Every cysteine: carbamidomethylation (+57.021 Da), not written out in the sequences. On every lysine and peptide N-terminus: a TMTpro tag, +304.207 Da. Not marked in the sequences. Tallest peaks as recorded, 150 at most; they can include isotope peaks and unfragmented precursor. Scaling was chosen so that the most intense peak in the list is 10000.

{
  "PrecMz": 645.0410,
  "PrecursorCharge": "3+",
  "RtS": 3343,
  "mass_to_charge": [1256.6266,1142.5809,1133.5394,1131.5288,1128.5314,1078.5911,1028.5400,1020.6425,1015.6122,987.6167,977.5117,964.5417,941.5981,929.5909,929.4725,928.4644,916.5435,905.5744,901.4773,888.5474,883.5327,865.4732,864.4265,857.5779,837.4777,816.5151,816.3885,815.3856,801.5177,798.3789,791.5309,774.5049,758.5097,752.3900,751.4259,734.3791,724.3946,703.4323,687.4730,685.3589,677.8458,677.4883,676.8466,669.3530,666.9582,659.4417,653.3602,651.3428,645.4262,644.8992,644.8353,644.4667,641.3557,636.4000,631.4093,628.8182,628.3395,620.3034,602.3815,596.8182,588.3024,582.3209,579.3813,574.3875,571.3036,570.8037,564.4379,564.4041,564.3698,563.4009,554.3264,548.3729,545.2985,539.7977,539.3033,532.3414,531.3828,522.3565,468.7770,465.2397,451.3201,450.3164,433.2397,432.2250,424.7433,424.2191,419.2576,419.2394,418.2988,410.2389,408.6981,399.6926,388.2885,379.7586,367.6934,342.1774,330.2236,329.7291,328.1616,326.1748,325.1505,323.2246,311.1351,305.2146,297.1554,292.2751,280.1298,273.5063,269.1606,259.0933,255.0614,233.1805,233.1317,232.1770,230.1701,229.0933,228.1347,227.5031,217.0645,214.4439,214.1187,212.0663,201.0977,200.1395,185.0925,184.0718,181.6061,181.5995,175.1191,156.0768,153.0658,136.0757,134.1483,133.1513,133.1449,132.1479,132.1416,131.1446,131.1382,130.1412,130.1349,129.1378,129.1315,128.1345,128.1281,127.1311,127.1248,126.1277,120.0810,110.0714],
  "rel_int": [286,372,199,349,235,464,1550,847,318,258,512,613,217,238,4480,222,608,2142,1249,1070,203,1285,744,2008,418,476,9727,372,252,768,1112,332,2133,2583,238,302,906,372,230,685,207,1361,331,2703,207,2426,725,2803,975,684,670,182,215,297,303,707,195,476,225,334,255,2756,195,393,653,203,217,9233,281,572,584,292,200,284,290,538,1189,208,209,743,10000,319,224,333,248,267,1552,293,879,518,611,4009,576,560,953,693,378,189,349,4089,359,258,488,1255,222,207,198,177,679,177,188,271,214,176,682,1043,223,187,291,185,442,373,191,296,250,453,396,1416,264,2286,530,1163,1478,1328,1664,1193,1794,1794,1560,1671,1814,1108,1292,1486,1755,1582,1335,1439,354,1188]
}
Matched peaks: 126.1277 -> reporter, 127.1248 -> reporter, 127.1311 -> reporter, 128.1281 -> reporter, 128.1345 -> reporter, 129.1315 -> reporter, 129.1378 -> reporter, 130.1349 -> reporter, 130.1412 -> reporter, 131.1382 -> reporter, 131.1446 -> reporter, 132.1416 -> reporter, 132.1479 -> reporter, 133.1449 -> reporter, 133.1513 -> reporter, 134.1483 -> reporter, 136.0757 -> immonium Y, 200.1395 -> NL-CO internal, 201.0977 -> NN-CO internal, 214.1187 -> VN internal, 228.1347 -> NL internal, 229.0933 -> NN internal, 305.2146 -> cleaved tag, 328.1616 -> VNN internal, 342.1774 -> NNL internal, 419.2576 -> b1+, 451.3201 -> y1+, 554.3264 -> a2+, 564.4041 -> y2+, 582.3209 -> b2+, 641.3557 -> a3+, 651.3428 -> b3-H2O+, 669.3530 -> b3+, 677.4883 -> y3+, 752.3900 -> b4-CH4SO+, 774.5049 -> y4-NH3+, 791.5309 -> y4+, 798.3789 -> b4-H2O+, 816.3885 -> b4+, 865.4732 -> b5-CH4SO+, 888.5474 -> y5-NH3+, 901.4773 -> a5+, 905.5744 -> y5+, 929.4725 -> b5+, 964.5417 -> b6-CH4SO+, 987.6167 -> y6-NH3+, 1028.5400 -> b6+, 1078.5911 -> b7-CH4SO+, 1142.5809 -> b7+, 1256.6266 -> b8+
Peptide candidates:
* NYSM(ox)IVNNLLK | near certain, 99%
Modified residues: oxidation on M4
Calculated mass: 1932.1000 Da
Mass error: +0.6 ppm
Backbone bonds with an ion: 10 of 10
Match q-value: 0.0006
Order not shown by the fragments: none

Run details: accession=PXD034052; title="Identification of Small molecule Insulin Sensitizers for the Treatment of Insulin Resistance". The biological material was derived from Mus musculus. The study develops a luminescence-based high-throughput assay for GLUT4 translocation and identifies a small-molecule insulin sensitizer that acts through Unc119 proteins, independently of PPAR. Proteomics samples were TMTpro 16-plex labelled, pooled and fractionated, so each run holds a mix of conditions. Sample details: multiplex: pooled TMTpro-16plex channels of mixed experimental conditions. Enzyme used for proteolysis: trypsin. Instrument = Orbitrap Eclipse; fragmentation = HCD.